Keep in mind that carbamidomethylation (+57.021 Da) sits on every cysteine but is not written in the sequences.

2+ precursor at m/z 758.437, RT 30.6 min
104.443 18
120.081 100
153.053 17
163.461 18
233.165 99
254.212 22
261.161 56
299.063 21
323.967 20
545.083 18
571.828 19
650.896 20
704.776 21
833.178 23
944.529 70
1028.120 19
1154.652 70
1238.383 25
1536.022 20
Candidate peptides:
1. IFTPIDIIVDEIK: 90%
PTMs: none; Chemical formula: C72H118N14O21; Calculated monoisotopic mass: 1514.8596 Da; Intensity explained: 59%; Bonds covered: 3 of 12; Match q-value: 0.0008; Measured neutral mass: 1514.859 Da
Fragment ions:
120.081 → F immonium
233.165 → a2
261.161 → b2
944.529 → y8
1154.652 → y10

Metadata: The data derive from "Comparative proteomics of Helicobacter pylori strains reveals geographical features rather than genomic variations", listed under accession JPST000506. Experimental condition: organism: Helicobacter pylori. The proteins had been digested by trypsin.